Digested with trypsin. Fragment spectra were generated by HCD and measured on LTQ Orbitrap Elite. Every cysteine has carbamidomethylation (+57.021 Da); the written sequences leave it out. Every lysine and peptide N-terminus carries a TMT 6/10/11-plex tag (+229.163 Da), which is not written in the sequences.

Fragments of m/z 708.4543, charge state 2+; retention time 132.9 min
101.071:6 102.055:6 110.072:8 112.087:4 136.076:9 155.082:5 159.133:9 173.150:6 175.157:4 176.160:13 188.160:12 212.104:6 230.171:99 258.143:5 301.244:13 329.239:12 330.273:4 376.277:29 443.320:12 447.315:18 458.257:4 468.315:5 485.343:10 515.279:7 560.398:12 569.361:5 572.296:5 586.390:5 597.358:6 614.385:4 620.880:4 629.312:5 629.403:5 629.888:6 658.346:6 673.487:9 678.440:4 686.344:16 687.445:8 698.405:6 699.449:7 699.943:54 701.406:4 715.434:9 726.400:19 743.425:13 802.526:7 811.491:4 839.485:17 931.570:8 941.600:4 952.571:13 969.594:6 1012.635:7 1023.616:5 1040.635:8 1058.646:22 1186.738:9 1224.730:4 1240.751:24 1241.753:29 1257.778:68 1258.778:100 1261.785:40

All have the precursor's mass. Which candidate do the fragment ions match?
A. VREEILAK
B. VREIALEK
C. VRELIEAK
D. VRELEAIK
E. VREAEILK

Best fit: A

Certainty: almost certain, 99%
Fragment annotation:
mz,ion
230.171,tag ion
699.943,parent-NH3(2+)
376.277,y1
726.400,b4-NH3
447.315,y2
839.485,b5-NH3
952.571,b6-NH3
743.425,b4
301.244,a1
329.239,b1
560.398,y3
485.343,b2
715.434,a4
673.487,y4
1040.635,b7
931.570,y6
699.449,parent-H2O(2+)
802.526,y5
1012.635,a7
597.358,b3-NH3
969.594,b6
102.055,Imm-E
586.390,a3
1023.616,b7-NH3
468.315,b2-NH3
614.385,b3
112.087,Imm-R-NH3
941.600,a6